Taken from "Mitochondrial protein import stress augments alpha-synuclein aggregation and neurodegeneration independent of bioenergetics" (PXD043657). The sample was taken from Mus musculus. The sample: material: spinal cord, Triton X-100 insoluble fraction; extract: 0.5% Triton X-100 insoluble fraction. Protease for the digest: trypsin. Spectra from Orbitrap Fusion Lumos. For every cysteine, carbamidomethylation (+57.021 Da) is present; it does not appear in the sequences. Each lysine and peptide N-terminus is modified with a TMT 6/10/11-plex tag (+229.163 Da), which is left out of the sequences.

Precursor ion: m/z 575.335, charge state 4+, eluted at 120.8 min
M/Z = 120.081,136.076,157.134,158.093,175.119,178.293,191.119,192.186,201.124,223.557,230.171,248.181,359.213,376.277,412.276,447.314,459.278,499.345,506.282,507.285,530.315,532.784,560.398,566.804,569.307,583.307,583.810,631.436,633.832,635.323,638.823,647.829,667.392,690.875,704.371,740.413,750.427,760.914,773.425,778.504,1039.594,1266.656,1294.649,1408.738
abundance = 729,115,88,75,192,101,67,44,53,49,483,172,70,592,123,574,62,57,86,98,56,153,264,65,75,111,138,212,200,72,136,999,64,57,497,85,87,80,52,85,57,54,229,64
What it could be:
#1 ARESYVETELIFALAK - high, 99%
Elemental formula: C100[13C]8H174N22[15N]2O30
Monoisotopic mass: 2297.3037 Da
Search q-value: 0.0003
Marked peaks:
y1: 376.28
y2: 447.31
y3: 560.40
y4: 631.44
y5: 778.50
b7²⁺: 532.78
b8²⁺: 583.31
b9: 1294.65
b9²⁺: 647.83
b10²⁺: 704.37
b11²⁺: 760.91
b9-H2O²⁺: 638.82
a9: 1266.66
immonium F: 120.08
immonium Y: 136.08
intact tag: 230.17
b8²⁺+i: 583.81